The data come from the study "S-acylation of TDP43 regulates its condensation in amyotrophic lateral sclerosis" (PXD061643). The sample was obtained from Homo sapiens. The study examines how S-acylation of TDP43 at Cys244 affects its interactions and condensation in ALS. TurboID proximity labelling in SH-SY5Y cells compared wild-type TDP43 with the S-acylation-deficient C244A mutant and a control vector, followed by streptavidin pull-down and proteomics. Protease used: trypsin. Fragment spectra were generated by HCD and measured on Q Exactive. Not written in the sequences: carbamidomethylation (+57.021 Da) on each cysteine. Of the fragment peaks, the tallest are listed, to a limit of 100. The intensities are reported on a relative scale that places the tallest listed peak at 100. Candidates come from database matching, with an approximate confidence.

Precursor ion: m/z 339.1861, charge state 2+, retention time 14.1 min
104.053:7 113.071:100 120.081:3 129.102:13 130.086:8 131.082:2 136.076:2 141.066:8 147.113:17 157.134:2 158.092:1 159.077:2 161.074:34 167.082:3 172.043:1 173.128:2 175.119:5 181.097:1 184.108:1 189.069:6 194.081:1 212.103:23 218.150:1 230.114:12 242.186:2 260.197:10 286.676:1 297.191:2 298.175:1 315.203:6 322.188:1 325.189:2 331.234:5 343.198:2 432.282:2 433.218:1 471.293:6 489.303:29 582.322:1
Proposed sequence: GMGTALK (confidence 0.99)
Mods: none
Molecular formula: C28H52N8O9S
Calculated monoisotopic mass: 676.3578 Da
Precursor mass error: -0.2 ppm
Explained intensity: 54%
Taxon: Homo sapiens
Measured neutral mass: 676.358 Da
Ions assigned: 161.07 (a(2)), 489.30 (y(5)), 212.10 (internal GTA-H2O), 147.11 (y(1)), 129.10 (y(1)-H2O), 230.11 (internal GTA), 260.20 (y(2)), 130.09 (y(1)-NH3), 104.05 (M immonium), 189.07 (b(2)), 471.29 (y(5)-H2O), 331.23 (y(3)), 343.20 (internal GTAL), 432.28 (y(4)), 242.19 (y(2)-H2O)